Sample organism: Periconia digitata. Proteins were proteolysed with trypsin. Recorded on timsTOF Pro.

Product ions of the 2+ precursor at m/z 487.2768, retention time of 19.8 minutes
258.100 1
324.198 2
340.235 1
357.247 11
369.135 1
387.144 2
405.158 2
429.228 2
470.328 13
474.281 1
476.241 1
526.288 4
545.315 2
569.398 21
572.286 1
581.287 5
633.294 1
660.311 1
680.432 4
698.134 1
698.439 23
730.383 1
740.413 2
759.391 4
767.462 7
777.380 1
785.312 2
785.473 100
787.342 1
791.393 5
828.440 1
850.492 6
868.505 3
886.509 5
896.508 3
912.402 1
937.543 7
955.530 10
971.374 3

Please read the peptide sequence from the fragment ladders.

Neutral precursor mass: 972.539 Da, from m/z 487.2768 at charge 2+.

y series, reading in from the C-terminus, initial value water plus a proton (19.018):
y? 357.247: +338.229 = an unresolved gap
y? 470.328: +113.081 = L/I
y? 569.398: +99.070 = V
y? 698.439: +129.041 = E
y? 785.473: +87.034 = S
y? 886.509: +101.036 = T
Gap from the last y ion to MH+: 87.04 = S

What the steps support is STSEVL[gap 338.229]; they leave the rest open. Read L as L or I.

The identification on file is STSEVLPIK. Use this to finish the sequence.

338.229 Da is PIK, whose residues add up to 338.232.
Total: 972.549 Da calculated, 972.539 Da from the precursor.

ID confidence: secure
Marked peaks: 357.247 y3, 470.328 y4, 569.398 y5, 698.439 y6, 785.473 y7, 886.509 y8, 405.158 b4, 680.432 y6-H2O, 767.462 y7-H2O, 868.505 y8-H2O, 387.144 b4-H2O, 429.228 int. SEVL